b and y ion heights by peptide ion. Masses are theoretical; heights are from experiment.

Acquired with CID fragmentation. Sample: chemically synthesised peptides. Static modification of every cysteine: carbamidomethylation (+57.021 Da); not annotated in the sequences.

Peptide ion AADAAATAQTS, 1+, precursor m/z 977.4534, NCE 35
400.1827 (int. 3) "b5"
471.2198 (int. 7) "b6"
507.2409 (int. 4) "y5"
572.2675 (int. 23) "b7"
578.2780 (int. 9) "y6"
643.3046 (int. 39) "b8"
649.3151 (int. 4) "y7"
720.3522 (int. 2) "y8"
771.3632 (int. 59) "b9"
835.3792 (int. 4) "y9"
872.4108 (int. 100) "b10"
906.4163 (int. 3) "y10"

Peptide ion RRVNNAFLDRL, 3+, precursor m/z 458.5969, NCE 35
288.2030 (int. 27) "y2"
320.6855 (int. 5) "b5++"
356.2041 (int. 5) "b6++"
403.2299 (int. 8) "y3"
429.7383 (int. 5) "b7++"
486.2803 (int. 8) "b8++"
516.3140 (int. 16) "y4"
543.7938 (int. 100) "b9++"
663.3824 (int. 14) "y5"
734.4196 (int. 3) "y6"

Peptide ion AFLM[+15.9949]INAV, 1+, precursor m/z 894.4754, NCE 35
332.1969 (int. 3) "b3"
479.2323 (int. 16) "b4"
563.2858 (int. 5) "y5"
592.3163 (int. 27) "b5"
676.3698 (int. 9) "y6"
706.3593 (int. 21) "b6"
777.3964 (int. 100) "b7"

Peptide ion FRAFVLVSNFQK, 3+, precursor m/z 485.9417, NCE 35
147.1128 (int. 4) "y1"
211.6235 (int. 3) "y3++"
261.6448 (int. 2) "b4++"
275.1714 (int. 2) "y2"
304.1768 (int. 2) "b2"
311.1790 (int. 4) "b5++"
312.1610 (int. 12) "y5++"
361.6952 (int. 30) "y6++"
367.7210 (int. 58) "b6++"
375.2139 (int. 2) "b3"
417.2552 (int. 100) "b7++"
418.2372 (int. 26) "y7++"
422.2398 (int. 9) "y3"
460.7713 (int. 23) "b8++"
467.7715 (int. 43) "y8++"
517.7927 (int. 5) "b9++"
522.2823 (int. 5) "b4"
536.2827 (int. 20) "y4"
541.3057 (int. 3) "y9++"
576.8242 (int. 1) "y10++"
591.3269 (int. 7) "b10++"
621.3508 (int. 31) "b5"
623.3148 (int. 76) "y5"
654.8748 (int. 3) "y11++"
655.3562 (int. 49) "b11++"
722.3832 (int. 39) "y6"
734.4348 (int. 35) "b6"
833.5032 (int. 5) "b7"
835.4672 (int. 5) "y7"

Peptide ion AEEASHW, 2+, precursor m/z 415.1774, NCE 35
201.0870 (int. 55) "b2"
205.0972 (int. 6) "y1"
315.1375 (int. 2) "y5++"
330.1296 (int. 11) "b3"
342.1561 (int. 4) "y2"
379.6588 (int. 4) "y6++"
401.1667 (int. 8) "b4"
429.1881 (int. 11) "y3"
488.1987 (int. 2) "b5"
500.2252 (int. 25) "y4"
625.2576 (int. 7) "b6"
629.2678 (int. 100) "y5"
758.3104 (int. 1) "y6"

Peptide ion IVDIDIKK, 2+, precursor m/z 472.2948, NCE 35
147.1128 (int. 2) "y1"
213.1598 (int. 19) "b2"
275.2078 (int. 2) "y2"
328.1867 (int. 9) "b3"
366.2185 (int. 5) "y6++"
388.2918 (int. 9) "y3"
415.7527 (int. 10) "y7++"
441.2708 (int. 4) "b4"
503.3188 (int. 8) "y4"
556.2977 (int. 7) "b5"
616.4028 (int. 12) "y5"
669.3818 (int. 3) "b6"
731.4298 (int. 100) "y6"
797.4767 (int. 2) "b7"
830.4982 (int. 11) "y7"

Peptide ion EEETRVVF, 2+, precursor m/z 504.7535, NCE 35
166.0863 (int. 100) "y1"
259.0925 (int. 8) "b2"
265.1547 (int. 43) "y2"
364.2231 (int. 45) "y3"
372.6798 (int. 12) "b6++"
375.7109 (int. 5) "y6++"
388.1351 (int. 2) "b3"
422.2140 (int. 73) "b7++"
489.1827 (int. 2) "b4"
520.3242 (int. 15) "y4"
621.3719 (int. 18) "y5"
645.2839 (int. 5) "b5"
744.3522 (int. 30) "b6"
750.4145 (int. 20) "y6"
843.4207 (int. 67) "b7"